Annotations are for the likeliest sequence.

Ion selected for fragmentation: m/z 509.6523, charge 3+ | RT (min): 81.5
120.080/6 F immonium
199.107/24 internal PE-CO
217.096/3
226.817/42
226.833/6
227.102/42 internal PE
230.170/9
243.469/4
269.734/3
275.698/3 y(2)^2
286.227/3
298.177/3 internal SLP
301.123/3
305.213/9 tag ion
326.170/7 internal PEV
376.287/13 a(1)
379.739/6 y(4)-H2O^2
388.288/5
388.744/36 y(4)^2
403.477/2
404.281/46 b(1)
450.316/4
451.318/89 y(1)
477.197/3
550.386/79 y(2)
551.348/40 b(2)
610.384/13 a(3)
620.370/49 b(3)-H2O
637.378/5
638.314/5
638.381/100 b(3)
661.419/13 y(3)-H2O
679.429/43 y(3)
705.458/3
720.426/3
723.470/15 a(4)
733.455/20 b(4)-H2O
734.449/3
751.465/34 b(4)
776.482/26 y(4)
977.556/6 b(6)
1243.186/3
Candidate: (+304.21)-VFSLPEVK(+304.21), almost certain, 99%
Modifications: a TMTpro tag on the N-terminus and a TMTpro tag on K8
Monoisotopic mass: 1525.9365 Da
Mass error: -0.9 ppm
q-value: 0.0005
Measured neutral mass: 1525.935 Da

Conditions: Proteolysis: trypsin. Instrument of acquisition: Orbitrap Fusion Lumos.